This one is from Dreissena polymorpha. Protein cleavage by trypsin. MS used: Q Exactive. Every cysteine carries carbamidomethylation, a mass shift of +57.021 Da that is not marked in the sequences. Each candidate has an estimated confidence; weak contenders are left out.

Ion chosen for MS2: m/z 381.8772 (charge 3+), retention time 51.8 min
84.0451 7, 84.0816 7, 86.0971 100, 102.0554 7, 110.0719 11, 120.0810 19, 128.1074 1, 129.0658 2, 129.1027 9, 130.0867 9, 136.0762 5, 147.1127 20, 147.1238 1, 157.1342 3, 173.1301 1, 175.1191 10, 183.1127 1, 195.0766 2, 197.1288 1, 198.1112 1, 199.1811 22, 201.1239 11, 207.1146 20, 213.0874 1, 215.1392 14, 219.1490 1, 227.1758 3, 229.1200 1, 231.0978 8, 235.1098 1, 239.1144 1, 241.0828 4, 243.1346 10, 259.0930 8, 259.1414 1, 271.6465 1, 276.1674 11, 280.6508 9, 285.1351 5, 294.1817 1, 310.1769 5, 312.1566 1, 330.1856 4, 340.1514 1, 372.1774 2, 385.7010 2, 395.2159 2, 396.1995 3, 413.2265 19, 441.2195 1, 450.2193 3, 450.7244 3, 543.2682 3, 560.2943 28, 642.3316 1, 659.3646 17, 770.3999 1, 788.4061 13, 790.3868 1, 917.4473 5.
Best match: LLEEVFHTR (very high)
Elemental formula: C52H82N14O15
Theoretical neutral mass: 1142.6084 Da
Bond coverage: 7 of 8
Source protein: Uncharacterized protein (DPMN_117890, A0A9D4GJ52)
Fragment ions:
* 84.0451 = immonium E-H2O
* 86.0971 = immonium L/I
* 102.0554 = immonium E
* 110.0719 = immonium H
* 120.0810 = immonium F
* 175.1191 = y1
* 198.1112 = y3-H2O^2
* 199.1811 = a2
* 201.1239 = internal-EV-CO
* 207.1146 = y3^2
* 215.1392 = internal-LE-CO
* 227.1758 = b2
* 229.1200 = internal-EV
* 231.0978 = internal-EE-CO
* 239.1144 = internal-HT
* 241.0828 = internal-EE-H2O
* 243.1346 = internal-LE
* 259.0930 = internal-EE
* 259.1414 = y2-NH3
* 271.6465 = y4-H2O^2
* 276.1674 = y2
* 280.6508 = y4^2
* 285.1351 = internal-FH
* 330.1856 = y5^2
* 372.1774 = internal-LEE
* 385.7010 = y6-H2O^2
* 395.2159 = y3-H2O
* 396.1995 = y3-NH3
* 413.2265 = y3
* 450.2193 = y7-H2O^2
* 450.7244 = y7-H2O^2+i
* 543.2682 = y4-NH3
* 560.2943 = y4
* 642.3316 = y5-NH3
* 659.3646 = y5
* 770.3999 = y6-H2O
* 788.4061 = y6
* 917.4473 = y7